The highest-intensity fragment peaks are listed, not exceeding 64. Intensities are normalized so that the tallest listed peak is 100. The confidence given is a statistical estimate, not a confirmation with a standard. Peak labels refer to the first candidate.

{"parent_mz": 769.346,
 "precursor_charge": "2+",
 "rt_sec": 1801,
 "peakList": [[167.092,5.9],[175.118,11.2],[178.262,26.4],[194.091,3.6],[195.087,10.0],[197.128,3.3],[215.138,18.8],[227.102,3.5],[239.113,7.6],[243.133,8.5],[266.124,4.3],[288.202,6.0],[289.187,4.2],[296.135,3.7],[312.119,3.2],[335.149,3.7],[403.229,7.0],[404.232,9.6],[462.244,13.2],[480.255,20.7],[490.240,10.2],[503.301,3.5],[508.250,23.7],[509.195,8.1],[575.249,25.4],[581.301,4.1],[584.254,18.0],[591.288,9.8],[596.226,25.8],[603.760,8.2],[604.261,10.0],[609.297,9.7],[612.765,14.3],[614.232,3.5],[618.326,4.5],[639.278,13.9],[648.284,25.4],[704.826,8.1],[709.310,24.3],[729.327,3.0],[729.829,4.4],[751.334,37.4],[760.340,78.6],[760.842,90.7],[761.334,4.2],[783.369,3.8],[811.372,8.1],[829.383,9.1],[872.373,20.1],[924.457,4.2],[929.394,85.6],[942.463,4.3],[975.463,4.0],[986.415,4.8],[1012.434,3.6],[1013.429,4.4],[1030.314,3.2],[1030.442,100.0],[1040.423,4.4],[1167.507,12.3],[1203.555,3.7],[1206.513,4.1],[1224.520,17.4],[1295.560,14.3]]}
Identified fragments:
175.118,y(1)
335.149,y(2)
509.195,y(3)
596.226,y(4)
709.310,y(5)
872.373,y(6)
929.394,y(7)
1030.442,y(8)
1167.507,y(9)
584.254,y(9)^2
1224.520,y(10)
612.765,y(10)^2
1295.560,y(11)
648.284,y(11)^2
704.826,y(12)^2
243.133,b(2)
508.250,b(5)
609.297,b(6)
829.383,b(8)
942.463,b(9)
1012.434,y(8)-H2O
575.249,y(9)-H2O^2
1206.513,y(10)-H2O
603.760,y(10)-H2O^2
639.278,y(11)-H2O^2
490.240,b(5)-H2O
591.288,b(6)-H2O
811.372,b(8)-H2O
924.457,b(9)-H2O
215.138,a(2)
480.255,a(5)
581.301,a(6)
760.340,precursor-H2O^2
167.092,internal GH-CO
195.087,internal GH
239.113,internal HT
266.124,internal AGH
296.135,internal GHT
604.261,y(10)-H2O^2 M+1
760.842,precursor-H2O^2 M+1
1013.429,y(8)-H2O M+1
Rank 1: ELAGHTGYLSC[Propionamide]C[Carbamidomethyl]R (confidence 90%)
PTMs: propionamide on C11 and carbamidomethylation on C12
Cleavages seen: 12 of 12
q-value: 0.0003
Protein: G protein subunit beta 1 (GNB1, A0A096N6G8)
Precursor neutral mass: 1536.677 Da
Residues whose order the peaks leave open: none

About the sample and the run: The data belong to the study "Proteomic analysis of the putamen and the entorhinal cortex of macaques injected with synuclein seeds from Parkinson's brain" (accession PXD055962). Experimental condition: organism: Papio (baboon). Cleaved with trypsin. Spectra were acquired by HCD fragmentation; the instrument was Orbitrap Fusion Lumos.